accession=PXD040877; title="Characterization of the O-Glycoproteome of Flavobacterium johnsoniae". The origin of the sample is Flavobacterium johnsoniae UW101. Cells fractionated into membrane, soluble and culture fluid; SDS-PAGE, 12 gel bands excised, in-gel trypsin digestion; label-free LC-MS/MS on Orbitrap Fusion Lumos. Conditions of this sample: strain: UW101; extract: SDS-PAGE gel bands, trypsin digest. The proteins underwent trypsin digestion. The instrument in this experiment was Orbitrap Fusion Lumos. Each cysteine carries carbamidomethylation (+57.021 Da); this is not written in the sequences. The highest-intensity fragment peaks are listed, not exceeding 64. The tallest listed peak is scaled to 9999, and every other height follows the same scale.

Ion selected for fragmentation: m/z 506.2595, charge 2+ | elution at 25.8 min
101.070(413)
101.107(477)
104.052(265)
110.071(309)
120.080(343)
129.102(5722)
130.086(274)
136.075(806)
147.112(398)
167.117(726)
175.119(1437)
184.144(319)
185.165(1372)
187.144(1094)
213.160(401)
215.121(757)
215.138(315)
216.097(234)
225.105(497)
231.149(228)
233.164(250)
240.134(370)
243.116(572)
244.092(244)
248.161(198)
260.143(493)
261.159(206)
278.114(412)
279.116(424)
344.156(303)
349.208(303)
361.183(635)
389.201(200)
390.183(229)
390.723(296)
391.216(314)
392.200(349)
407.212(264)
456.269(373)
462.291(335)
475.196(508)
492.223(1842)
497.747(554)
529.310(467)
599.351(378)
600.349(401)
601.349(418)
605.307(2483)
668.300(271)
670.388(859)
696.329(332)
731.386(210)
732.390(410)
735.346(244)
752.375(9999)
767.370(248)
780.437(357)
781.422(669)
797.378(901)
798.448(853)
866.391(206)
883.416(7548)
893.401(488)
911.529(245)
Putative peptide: KMFLMGER (very high)
Mods: none
Chemical formula: C44H74N12O11S2
Explained intensity: 55%
Backbone bonds with an ion: 6 of 7
Protein match: Uncharacterized protein (Fjoh_4727, A5FAN7)
Position in protein: 126-133
Organism: Flavobacterium johnsoniae
Measured neutral mass: 1010.504 Da
Order not fixed by the main ion series: G6-E7
Peak labels: 101.107 [a1], 104.052 [imm. M], 120.080 [imm. F], 175.119 [y1], 233.164 [int FL-CO], 243.116 [b2-NH3], 260.143 [b2], 261.159 [int FL], 279.116 [int MF], 344.156 [y3-NH3], 361.183 [y3], 389.201 [b3-H2O], 390.183 [b3-NH3], 392.200 [int MFL], 407.212 [b3], 475.196 [y4-NH3], 492.223 [y4], 497.747 [prec-NH3²⁺], 605.307 [y5], 735.346 [y6-NH3], 752.375 [y6], 866.391 [y7-NH3], 883.416 [y7]
Further peaks fit a co-eluting peptide: VLQAHLTTK [z=2] - 147.112 [y1], 213.160 [b2], 248.161 [y2], 349.208 [y3], 462.291 [y4], 599.351 [y5], 670.388 [y6], 798.448 [y7], 911.529 [y8]